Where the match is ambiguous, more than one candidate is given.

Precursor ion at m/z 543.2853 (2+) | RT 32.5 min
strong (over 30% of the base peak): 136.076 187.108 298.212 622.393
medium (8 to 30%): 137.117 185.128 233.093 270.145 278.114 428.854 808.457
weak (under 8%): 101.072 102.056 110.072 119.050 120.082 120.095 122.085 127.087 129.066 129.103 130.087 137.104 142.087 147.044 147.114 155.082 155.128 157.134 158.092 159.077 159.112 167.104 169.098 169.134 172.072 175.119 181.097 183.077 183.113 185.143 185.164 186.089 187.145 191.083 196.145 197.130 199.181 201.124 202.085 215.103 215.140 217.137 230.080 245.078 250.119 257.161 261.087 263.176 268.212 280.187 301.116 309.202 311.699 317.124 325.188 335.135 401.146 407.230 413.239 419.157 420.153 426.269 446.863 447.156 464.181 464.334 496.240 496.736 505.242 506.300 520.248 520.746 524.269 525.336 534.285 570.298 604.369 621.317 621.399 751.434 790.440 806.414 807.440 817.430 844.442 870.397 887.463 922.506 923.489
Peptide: YNGEPVQIR[Label:13C(6)15N(4)], high, 99%
PTMs: a heavy SILAC label on R9 | Calculated mass: 1084.5541 Da | Error: +1.8 ppm | Matched intensity: 57% | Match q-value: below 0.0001 | Source protein: Villin-1 (VIL1, P09327) | Observed mass: 1084.556 Da | Order not shown by the fragments: none
Peaks accounted for: 185.128 [y1], 298.212 [y2], 426.269 [y3], 525.336 [y4], 263.176 [y4^2], 622.393 [y5], 311.699 [y5^2], 751.434 [y6], 808.457 [y7], 922.506 [y8], 278.114 [b2], 335.135 [b3], 464.181 [b4], 790.440 [y7-H2O], 261.087 [b2-NH3], 317.124 [b3-H2O], 447.156 [b4-NH3], 250.119 [a2], 534.285 [precursor-H2O^2], 169.134 [internal-PV-CO], 172.072 [internal-NG], 197.130 [internal-PV], 301.116 [internal-NGE], 325.188 [internal-PVQ], 101.072 [immonium Q], 102.056 [immonium E], 136.076 [immonium Y]

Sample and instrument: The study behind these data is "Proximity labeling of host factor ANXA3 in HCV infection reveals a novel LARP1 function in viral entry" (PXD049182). Recorded for this sample: organism: Homo sapiens; hepatitis C virus; strain: Huh7.5; material: cell lysate streptavidin pull-down; extract: biotinylated proteins, streptavidin enrichment, in-gel trypsin digest. Protease: trypsin. Spectra were acquired by HCD fragmentation; the instrument was Q Exactive.